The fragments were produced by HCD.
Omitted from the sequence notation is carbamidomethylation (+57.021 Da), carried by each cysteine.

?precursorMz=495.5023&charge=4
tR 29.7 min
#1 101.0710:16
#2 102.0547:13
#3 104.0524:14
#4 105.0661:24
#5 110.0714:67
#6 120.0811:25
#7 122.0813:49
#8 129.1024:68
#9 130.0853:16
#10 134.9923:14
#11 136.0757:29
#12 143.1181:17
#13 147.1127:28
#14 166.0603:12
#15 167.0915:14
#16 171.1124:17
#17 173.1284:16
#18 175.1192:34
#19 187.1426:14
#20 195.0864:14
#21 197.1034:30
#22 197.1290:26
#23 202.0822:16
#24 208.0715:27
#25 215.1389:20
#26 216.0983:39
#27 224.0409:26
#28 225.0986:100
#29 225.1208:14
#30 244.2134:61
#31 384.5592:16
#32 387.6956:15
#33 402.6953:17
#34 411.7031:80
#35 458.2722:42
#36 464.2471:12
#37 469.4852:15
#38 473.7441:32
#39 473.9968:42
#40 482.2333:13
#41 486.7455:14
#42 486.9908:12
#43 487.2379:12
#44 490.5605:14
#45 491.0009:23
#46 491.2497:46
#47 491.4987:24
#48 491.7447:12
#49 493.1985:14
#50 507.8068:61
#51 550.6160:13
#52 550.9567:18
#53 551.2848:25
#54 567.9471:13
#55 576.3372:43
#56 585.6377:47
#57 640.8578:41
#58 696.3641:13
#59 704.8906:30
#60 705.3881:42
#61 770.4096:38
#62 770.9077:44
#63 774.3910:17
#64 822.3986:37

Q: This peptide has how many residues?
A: A total of 17 residues.

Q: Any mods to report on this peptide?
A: The answer is no.

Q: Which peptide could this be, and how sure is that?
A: SHSQMQEHVSLRSPSIR
Conf.: very high
Other contenders: -

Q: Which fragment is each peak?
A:
101.07: imm Q
102.05: imm E
104.05: imm M
110.07: imm H
175.12: y1
197.10: a2
225.10: b2
384.56: y10+++
458.27: y8++
473.74: y16++++
474.00: y16++++ 13C
491.00: prec-H2O++++
491.25: prec-NH3++++
491.50: prec-NH3++++ 13C
491.74: prec-NH3++++ 13C2
507.81: y9++
576.34: y10++
585.64: y15+++
640.86: y11++
704.89: y12++
705.39: y12++ 13C
770.41: y13++
770.91: y13++ 13C